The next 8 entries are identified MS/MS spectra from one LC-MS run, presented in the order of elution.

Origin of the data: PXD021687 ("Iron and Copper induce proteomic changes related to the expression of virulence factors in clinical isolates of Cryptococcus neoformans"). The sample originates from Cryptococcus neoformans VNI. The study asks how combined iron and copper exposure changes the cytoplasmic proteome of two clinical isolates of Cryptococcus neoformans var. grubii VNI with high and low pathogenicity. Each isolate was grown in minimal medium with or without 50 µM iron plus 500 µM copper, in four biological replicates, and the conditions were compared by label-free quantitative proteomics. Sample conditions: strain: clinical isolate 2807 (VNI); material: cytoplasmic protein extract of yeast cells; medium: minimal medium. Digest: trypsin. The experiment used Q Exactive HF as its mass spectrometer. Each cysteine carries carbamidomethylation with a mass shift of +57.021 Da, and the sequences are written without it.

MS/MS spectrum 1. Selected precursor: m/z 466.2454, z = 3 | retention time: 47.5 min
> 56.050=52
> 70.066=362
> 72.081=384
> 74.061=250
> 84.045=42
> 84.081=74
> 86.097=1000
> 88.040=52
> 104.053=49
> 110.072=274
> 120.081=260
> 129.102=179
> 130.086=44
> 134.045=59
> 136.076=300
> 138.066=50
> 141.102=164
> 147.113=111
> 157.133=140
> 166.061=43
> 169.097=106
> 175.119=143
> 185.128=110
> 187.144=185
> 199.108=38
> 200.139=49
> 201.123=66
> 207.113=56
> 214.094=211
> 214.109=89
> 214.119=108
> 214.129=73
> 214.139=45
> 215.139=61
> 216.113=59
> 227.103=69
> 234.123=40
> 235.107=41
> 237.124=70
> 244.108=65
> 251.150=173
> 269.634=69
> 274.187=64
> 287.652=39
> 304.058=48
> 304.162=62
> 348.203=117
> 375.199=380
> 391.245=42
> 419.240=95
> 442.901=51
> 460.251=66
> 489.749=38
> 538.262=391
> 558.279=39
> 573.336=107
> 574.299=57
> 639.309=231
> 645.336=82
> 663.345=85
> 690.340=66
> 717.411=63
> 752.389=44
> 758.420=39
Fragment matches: immonium L/I = 86.097; y4 = 538.262; y3 = 375.199; immonium P = 70.066; immonium Y = 136.076; immonium H = 110.072; immonium T = 74.061; y5 = 639.309; int. IT-CO = 187.144; int. LH = 251.150; a2 = 141.102; y1 = 175.119; int. PLH = 348.203; b2 = 169.097; b4 = 419.240; y11++ = 663.345; b6 = 645.336; y4++ = 269.634; int. PE = 227.103; y2 = 304.162; int. IT = 215.139; int. PLHPE = 574.299; int. YA-CO = 207.113; y6 = 752.389; a4 = 391.245; immonium E-H2O = 84.045; int. YA = 235.107; b7 = 758.420; y9++ = 558.279; int. PE-CO = 199.108; y8++ = 489.749
Top candidate: APLHPEITYAER (confidence 99%)

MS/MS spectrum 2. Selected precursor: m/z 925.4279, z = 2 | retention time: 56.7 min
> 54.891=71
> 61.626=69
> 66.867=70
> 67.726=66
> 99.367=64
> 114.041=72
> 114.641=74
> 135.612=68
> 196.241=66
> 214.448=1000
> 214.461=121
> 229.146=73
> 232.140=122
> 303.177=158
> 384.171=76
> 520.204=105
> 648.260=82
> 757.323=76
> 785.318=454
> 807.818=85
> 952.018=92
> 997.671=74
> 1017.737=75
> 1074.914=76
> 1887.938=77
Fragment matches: b7 = 785.318; y3 = 303.177; y2 = 232.140; b5 = 520.204; b6 = 648.260; a7 = 757.323
Top candidate: GAEDFQHPSTGLGSYAGR (confidence 90%)

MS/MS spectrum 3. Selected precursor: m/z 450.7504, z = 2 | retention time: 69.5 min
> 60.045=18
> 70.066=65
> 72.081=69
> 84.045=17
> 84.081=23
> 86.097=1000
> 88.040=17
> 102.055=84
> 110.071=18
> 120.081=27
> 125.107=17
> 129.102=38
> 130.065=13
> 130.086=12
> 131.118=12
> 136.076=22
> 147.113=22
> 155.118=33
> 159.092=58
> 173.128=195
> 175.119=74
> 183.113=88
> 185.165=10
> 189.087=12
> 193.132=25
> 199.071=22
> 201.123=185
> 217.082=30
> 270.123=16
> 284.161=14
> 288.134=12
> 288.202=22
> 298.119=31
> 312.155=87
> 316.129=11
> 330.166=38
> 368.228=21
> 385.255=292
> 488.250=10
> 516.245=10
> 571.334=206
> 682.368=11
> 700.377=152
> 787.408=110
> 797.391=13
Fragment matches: immonium L/I = 86.097; y3 = 385.255; y4 = 571.334; a2 = 173.128; b2 = 201.123; y5 = 700.377; y6 = 787.408; b2-H2O = 183.113; b3-H2O = 312.155; immonium E = 102.055; y1 = 175.119; immonium P = 70.066; immonium W = 159.092; b3 = 330.166; int. EW-H2O = 298.119; int. SE = 217.082; int. SE-H2O = 199.071; y2 = 288.202; y3-NH3 = 368.228; immonium S = 60.045; immonium E-H2O = 84.045; int. SE-CO = 189.087; int. EW-CO = 288.134; int. EW = 316.129; y5-H2O = 682.368; a4 = 488.250; b4 = 516.245
Top candidate: LSEWPLR (confidence 99%)

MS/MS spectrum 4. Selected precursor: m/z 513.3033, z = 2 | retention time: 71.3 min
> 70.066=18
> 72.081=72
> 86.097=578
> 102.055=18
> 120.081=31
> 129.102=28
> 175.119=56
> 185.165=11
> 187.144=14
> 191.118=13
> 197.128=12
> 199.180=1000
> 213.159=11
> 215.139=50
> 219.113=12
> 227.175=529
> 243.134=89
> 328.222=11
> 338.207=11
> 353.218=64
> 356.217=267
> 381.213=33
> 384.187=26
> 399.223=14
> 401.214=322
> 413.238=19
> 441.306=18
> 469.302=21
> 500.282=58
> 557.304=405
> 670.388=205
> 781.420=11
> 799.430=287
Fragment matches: a2 = 199.180; immonium L/I = 86.097; b2 = 227.175; y5 = 557.304; y3 = 401.214; y7 = 799.430; b3 = 356.217; y6 = 670.388; int. IE = 243.134; immonium V = 72.081; y4 = 500.282; y1 = 175.119; int. IE-CO = 215.139; y3-NH3 = 384.187; b4 = 469.302; int. IELG = 413.238; immonium E = 102.055; a4 = 441.306; immonium P = 70.066; int. ELGV = 399.223; int. VP = 197.128; a3 = 328.222; b3-H2O = 338.207; y7-H2O = 781.420
Top candidate: LIELGVPER (confidence 99%)

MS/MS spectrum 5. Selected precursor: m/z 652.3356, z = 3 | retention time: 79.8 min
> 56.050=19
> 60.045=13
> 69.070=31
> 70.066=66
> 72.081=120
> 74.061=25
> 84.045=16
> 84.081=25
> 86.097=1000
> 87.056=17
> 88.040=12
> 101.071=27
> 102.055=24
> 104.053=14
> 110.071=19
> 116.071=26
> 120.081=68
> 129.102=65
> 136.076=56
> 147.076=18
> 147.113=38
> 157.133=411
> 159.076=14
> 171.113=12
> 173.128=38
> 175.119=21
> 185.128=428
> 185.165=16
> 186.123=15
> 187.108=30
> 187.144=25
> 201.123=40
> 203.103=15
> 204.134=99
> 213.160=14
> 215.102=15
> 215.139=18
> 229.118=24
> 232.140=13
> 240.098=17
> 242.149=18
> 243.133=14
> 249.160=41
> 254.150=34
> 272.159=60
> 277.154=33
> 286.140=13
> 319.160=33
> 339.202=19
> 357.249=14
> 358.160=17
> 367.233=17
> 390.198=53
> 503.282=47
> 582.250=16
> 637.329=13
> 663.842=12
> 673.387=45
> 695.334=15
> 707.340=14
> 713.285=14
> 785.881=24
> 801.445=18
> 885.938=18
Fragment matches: immonium L/I = 86.097; b2 = 185.128; a2 = 157.133; y2 = 204.134; y1-H2O = 129.102; b3 = 272.159; y4 = 390.198; y5 = 503.282; y7 = 673.387; int. SL = 201.123; y1 = 147.113; int. SL-CO = 173.128; b3-H2O = 254.150; y3 = 319.160; y2-NH3 = 187.108; immonium K-NH3 = 84.081; y1++ = 74.061; y16++ = 785.881; int. LD = 229.118; immonium E = 102.055; immonium H = 110.071; y9 = 801.445; y18++ = 885.938; int. AGL = 242.149; int. LDE = 358.160; b4-H2O = 367.233; immonium E-H2O = 84.045; y2-H2O = 186.123; immonium M = 104.053; int. AS = 159.076; immonium S = 60.045; int. IG = 171.113; y14++ = 663.842; immonium D = 88.040
Top candidate: IASLDEHIGM(+15.99)AGAGLLADGK (confidence 99%)

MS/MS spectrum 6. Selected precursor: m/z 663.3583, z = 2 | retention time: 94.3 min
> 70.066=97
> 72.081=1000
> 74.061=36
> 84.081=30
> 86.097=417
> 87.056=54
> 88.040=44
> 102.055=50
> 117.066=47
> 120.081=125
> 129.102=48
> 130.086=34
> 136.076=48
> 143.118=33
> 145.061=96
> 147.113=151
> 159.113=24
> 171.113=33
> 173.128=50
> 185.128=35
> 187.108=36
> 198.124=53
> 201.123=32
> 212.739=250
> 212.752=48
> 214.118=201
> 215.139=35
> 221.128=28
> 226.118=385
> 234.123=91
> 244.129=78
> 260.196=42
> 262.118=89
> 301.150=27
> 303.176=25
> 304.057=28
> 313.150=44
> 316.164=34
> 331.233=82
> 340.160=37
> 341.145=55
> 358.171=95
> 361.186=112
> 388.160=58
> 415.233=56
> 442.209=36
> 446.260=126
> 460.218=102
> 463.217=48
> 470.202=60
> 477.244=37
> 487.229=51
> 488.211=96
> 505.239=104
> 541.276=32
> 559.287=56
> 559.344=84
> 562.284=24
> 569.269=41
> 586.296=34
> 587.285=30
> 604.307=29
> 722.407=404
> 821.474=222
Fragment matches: immonium V = 72.081; immonium L/I = 86.097; y6 = 722.407; b3-H2O = 226.118; y7 = 821.474; int. VN = 214.118; y1 = 147.113; y4 = 446.260; immonium F = 120.081; int. VNF = 361.186; b5 = 505.239; b2 = 145.061; b5-NH3 = 488.211; b4 = 358.171; int. NF-CO = 234.123; int. NF = 262.118; y5 = 559.344; y3 = 331.233; b3 = 244.129; b4-NH3 = 341.145; immonium N = 87.056; b5-H2O = 487.229; int. YIDA = 463.217; y1-H2O = 129.102; immonium Y = 136.076; a2 = 117.066; immonium D = 88.040; y2 = 260.196; a5 = 477.244; b4-H2O = 340.160; int. SV = 187.108; int. AI = 185.128; y1-NH3 = 130.086; b6-H2O = 586.296; immonium K-NH3 = 84.081; b6-NH3 = 587.285; b6 = 604.307; int. SVN = 301.150; int. SV-CO = 159.113
Top candidate: GSVNFVYIDAIK (confidence 99%)

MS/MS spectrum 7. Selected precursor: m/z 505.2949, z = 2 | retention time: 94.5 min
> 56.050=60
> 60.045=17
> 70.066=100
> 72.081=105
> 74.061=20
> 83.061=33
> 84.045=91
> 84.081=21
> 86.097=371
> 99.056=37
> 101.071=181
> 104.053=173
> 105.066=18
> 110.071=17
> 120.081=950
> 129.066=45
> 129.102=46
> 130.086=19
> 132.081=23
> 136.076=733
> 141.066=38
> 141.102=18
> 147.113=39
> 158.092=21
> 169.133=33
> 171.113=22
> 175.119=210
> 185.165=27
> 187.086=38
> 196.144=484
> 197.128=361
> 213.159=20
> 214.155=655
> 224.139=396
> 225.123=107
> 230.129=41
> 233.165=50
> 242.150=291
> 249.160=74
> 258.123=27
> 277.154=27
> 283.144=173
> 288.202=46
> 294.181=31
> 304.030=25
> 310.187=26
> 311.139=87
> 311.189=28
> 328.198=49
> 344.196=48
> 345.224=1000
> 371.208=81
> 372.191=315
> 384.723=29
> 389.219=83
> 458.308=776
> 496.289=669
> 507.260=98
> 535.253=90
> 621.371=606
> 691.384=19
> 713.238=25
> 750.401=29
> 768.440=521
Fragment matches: y3 = 345.224; immonium F = 120.081; y4 = 458.308; immonium Y = 136.076; prec-H2O++ = 496.289; a2 = 214.155; y5 = 621.371; y6 = 768.440; b2-H2O = 224.139; immonium L/I = 86.097; b3-NH3 = 372.191; b2 = 242.150; y1 = 175.119; a1 = 101.071; int. FY-CO = 283.144; b2-NH3 = 225.123; immonium Q-NH3 = 84.045; b4-NH3 = 535.253; int. FY = 311.139; b3 = 389.219; b3-H2O = 371.208; int. YI-CO = 249.160; y3-NH3 = 328.198; y2 = 288.202; y6++ = 384.723; y5++ = 311.189; int. YI = 277.154; int. IG = 171.113; y1-NH3 = 158.092
Top candidate: QLFYIGLR (confidence 99%)

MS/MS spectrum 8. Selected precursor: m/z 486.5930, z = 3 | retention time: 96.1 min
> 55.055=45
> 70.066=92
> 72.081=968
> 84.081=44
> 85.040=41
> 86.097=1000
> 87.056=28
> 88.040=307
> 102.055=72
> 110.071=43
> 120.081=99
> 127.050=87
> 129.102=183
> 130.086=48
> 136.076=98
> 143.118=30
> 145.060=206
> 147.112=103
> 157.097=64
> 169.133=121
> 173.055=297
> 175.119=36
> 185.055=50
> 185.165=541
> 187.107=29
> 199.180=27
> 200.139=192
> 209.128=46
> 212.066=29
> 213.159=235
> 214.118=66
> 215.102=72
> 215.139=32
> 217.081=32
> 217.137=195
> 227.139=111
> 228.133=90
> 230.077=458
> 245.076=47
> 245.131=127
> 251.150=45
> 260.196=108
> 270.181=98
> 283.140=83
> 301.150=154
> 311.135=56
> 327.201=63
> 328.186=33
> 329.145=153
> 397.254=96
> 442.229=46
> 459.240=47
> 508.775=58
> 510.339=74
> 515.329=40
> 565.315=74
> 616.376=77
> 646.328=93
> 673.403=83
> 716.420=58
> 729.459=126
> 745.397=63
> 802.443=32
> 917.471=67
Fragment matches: immonium L/I = 86.097; immonium V = 72.081; int. VL-CO = 185.165; b3 = 230.077; a1 = 88.040; b2 = 173.055; int. VL = 213.159; a2 = 145.060; y1-H2O = 129.102; a4 = 301.150; b4 = 329.145; y2 = 260.196; y1 = 147.112; int. GVL = 270.181; immonium Y = 136.076; y3 = 397.254; y5 = 673.403; y4 = 510.339; y9++ = 565.315; immonium E = 102.055; int. VD = 215.102; y7 = 917.471; int. GGV = 214.118; int. GV = 157.097; int. GGVL = 327.201; y8++ = 508.775; b4-H2O = 311.135; y1-NH3 = 130.086; int. DE = 245.076; y7++ = 459.240; b5 = 442.229; int. LH = 251.150; immonium K-NH3 = 84.081; immonium H = 110.071; int. LVD = 328.186; y6 = 802.443; int. DE-CO = 217.081; b3-H2O = 212.066; int. VD-CO = 187.107
Top candidate: DGGVLVDEYLHLK (confidence 99%)